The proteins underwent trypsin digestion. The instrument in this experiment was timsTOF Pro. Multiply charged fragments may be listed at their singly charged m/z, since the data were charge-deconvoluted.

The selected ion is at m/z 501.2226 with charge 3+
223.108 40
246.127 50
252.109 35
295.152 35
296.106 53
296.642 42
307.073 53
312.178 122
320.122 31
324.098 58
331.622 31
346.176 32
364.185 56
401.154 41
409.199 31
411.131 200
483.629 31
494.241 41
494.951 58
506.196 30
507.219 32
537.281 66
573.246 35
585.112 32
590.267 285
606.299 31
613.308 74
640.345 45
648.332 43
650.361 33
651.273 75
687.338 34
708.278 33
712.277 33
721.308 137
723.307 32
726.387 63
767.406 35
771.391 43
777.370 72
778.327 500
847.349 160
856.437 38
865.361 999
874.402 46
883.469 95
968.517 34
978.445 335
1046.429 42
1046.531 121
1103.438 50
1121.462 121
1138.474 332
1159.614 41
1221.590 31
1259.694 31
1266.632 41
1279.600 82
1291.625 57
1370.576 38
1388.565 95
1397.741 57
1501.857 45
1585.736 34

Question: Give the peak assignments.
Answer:
- y2 +HR, 312.178
- y4 +YD, 590.267
- y5 +M, 721.308
- y6 +G, 778.327
- y7 +S, 865.361
- y8 +L, 978.445
- y9 +C(+57.02), 1138.474
- y10^2 +Y, 651.273
- y11 +S, 1388.565
- b3 +LSY, 364.185
- y2-17, 295.152
- y4-17, 573.246
- y7-18, 847.349
- b3-18, 346.176
- internal-YC(+57.02)-28, 296.106
- internal-YC(+57.02), 324.098
- internal-SYC(+57.02), 411.131

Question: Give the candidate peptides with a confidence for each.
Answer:
#1 LSYC(+57.02)LSGMYDHR	firm

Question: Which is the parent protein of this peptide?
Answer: Heterogeneous nuclear ribonucleoprotein F (Hnrnpf, Q9Z2X1), residues 264 to 275.

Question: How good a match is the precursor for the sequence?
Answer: The error is -2.0 ppm relative to the theoretical m/z of 501.2236.

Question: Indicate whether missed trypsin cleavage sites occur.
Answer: No.